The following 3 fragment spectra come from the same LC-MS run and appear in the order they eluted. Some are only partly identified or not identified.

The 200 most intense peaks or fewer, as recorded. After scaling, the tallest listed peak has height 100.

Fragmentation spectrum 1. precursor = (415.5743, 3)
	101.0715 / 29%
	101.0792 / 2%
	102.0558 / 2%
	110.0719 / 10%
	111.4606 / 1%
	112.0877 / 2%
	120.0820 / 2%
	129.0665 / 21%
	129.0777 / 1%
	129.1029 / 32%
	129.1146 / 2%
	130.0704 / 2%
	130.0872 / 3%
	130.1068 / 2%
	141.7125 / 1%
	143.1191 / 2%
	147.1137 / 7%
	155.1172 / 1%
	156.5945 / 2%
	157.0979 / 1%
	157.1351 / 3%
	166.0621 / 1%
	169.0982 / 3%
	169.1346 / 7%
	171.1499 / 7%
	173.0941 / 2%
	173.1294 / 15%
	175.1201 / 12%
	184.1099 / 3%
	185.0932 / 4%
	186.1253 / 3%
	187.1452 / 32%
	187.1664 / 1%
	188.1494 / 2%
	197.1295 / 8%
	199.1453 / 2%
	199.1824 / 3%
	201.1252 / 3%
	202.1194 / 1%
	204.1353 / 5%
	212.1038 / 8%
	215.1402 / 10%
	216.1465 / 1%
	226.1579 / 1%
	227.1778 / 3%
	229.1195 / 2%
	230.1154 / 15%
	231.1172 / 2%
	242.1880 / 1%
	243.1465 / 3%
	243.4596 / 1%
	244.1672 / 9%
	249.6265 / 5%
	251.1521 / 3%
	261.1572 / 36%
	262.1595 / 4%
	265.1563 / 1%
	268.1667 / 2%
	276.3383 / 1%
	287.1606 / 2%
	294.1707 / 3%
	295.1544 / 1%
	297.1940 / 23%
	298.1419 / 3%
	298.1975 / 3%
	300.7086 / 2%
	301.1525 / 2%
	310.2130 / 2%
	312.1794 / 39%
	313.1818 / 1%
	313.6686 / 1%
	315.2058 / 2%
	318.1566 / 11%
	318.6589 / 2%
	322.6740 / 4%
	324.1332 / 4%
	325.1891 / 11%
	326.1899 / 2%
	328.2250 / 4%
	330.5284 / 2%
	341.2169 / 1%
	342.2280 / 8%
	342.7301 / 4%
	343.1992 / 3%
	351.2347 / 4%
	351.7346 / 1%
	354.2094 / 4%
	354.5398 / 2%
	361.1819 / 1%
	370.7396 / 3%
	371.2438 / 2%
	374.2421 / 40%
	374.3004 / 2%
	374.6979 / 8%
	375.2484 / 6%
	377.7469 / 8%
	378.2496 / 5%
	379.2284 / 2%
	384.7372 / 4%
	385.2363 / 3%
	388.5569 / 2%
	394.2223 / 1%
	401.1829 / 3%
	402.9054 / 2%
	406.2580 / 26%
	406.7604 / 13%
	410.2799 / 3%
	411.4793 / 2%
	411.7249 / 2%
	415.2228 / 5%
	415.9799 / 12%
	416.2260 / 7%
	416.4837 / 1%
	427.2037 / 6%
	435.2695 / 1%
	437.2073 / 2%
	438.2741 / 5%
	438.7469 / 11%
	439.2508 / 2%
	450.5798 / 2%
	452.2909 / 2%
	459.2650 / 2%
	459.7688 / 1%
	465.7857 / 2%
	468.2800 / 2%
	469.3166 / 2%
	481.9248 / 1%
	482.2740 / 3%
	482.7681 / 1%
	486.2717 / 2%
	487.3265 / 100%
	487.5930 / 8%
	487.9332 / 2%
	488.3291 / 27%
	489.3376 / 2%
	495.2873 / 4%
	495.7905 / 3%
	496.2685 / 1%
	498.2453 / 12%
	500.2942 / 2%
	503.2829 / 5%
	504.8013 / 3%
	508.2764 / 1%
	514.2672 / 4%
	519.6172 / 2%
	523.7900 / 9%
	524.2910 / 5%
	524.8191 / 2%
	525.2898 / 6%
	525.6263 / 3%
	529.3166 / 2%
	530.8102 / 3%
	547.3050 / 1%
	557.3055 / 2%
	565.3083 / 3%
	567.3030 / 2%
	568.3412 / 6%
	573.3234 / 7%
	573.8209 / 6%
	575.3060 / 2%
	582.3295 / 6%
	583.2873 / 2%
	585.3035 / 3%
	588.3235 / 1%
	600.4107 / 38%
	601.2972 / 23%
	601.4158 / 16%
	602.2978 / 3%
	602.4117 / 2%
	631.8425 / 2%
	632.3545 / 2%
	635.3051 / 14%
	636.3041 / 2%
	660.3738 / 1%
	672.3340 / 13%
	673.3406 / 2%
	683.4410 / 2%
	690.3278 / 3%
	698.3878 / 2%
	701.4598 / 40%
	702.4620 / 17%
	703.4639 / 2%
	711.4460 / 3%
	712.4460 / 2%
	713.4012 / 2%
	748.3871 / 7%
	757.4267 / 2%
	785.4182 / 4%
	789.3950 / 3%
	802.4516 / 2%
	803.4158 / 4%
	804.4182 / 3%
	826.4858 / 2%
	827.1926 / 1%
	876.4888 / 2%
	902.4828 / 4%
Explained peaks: none
Likeliest peptide: unassigned
Several fragments fit a peptide of similar m/z: GATILLGGK (2+), giving b2 129.0665, y1 147.1137, y2 204.1353, b3 230.1154, y3 261.1572, b4 343.1992, y4 374.2421, y5 487.3265, y6 600.4107, y7 701.4598

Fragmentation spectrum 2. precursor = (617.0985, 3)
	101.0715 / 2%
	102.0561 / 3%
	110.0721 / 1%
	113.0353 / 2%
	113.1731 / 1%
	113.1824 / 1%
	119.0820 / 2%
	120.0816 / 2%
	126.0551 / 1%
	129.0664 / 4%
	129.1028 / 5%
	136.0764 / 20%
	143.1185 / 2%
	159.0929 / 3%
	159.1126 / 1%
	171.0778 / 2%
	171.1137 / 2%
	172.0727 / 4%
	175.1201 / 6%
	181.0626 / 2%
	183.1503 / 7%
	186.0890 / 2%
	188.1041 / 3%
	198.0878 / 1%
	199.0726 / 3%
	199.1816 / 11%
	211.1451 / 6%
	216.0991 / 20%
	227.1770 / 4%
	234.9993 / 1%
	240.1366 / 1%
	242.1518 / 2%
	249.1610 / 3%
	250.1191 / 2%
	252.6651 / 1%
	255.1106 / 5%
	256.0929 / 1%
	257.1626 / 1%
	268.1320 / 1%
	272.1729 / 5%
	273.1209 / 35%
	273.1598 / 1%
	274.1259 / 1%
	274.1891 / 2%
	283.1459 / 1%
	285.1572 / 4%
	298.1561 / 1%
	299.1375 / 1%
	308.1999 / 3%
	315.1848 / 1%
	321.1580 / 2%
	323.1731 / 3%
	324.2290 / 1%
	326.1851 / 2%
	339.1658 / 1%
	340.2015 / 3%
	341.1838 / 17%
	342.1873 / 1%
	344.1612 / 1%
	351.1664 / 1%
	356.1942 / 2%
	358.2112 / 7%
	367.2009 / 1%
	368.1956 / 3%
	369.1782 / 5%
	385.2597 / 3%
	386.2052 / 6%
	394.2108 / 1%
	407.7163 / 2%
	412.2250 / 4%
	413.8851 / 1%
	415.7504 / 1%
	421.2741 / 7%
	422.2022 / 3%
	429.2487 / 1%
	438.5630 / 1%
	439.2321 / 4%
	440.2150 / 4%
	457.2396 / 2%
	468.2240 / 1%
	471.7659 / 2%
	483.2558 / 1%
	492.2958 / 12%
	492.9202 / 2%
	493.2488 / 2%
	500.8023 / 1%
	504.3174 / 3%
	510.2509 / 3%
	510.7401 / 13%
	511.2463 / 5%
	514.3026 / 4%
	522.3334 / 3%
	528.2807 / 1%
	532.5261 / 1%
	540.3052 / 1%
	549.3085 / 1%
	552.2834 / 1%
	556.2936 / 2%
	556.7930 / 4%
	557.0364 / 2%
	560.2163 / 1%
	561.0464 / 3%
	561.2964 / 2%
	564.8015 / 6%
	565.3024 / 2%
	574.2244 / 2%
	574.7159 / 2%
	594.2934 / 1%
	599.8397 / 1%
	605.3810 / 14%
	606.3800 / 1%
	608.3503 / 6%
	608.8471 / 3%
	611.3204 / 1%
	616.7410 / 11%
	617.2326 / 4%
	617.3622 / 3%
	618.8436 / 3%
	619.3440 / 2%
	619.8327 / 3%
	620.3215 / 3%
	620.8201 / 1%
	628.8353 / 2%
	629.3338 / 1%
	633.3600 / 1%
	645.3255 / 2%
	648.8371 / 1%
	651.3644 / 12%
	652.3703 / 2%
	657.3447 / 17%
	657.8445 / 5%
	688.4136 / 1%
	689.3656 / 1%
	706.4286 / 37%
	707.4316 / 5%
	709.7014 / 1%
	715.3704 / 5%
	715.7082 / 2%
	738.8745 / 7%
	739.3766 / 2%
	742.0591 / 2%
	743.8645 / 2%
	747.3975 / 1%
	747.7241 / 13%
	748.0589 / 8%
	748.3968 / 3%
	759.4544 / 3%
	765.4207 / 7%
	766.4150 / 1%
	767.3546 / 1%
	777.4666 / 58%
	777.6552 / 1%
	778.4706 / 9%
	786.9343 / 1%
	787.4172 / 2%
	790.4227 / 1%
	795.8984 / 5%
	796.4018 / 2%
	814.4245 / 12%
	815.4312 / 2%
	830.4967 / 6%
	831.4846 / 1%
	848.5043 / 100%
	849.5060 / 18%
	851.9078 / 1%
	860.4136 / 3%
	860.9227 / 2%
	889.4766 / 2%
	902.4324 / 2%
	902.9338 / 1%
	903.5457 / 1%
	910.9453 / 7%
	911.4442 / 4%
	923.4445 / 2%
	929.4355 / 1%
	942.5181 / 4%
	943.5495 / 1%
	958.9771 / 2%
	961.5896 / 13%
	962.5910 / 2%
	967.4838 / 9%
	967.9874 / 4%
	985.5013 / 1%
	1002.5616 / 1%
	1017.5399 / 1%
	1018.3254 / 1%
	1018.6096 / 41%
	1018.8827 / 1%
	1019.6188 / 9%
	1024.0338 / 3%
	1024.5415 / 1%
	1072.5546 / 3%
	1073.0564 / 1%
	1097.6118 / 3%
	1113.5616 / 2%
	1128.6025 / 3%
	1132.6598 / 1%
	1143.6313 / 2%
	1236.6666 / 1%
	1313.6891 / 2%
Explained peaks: none
Likeliest peptide: unidentified
Several fragments fit a peptide of similar m/z: TNGLAATLAFVR (2+), giving y1 175.1201, b2 216.0991, b3 273.1209, y2 274.1891, b4 386.2052, b5 457.2396, y4 492.2958, b6 528.2807, y5 605.3810, y6 706.4286, y7 777.4666, y8 848.5043, y9 961.5896, y10 1018.6096

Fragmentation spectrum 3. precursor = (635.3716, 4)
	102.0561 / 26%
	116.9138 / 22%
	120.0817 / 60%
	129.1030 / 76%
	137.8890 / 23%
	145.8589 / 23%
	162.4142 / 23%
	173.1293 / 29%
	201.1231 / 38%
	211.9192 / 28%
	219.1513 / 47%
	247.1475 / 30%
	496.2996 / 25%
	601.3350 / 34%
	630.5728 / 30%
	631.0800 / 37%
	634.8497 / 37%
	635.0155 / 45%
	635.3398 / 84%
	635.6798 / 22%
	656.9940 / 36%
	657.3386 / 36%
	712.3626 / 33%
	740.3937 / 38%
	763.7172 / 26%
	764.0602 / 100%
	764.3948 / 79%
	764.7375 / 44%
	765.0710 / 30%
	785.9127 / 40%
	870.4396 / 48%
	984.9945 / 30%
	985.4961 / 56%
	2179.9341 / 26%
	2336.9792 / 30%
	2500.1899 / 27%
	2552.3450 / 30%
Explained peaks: none
Likeliest peptide: none found

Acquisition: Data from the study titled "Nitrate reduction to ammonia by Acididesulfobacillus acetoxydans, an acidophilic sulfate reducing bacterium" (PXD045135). Material from Acididesulfobacillus acetoxydans was analysed. Sample conditions: strain: DSM 29876; material: cells; medium: anoxic basal medium with glycerol and yeast extract; time: mid-exponential phase; treatment: sulfate as electron acceptor (20 mM sulfate). Protein digestion was performed with trypsin. For these measurements the instrument was Orbitrap Exploris 480 and fragmentation was done by HCD.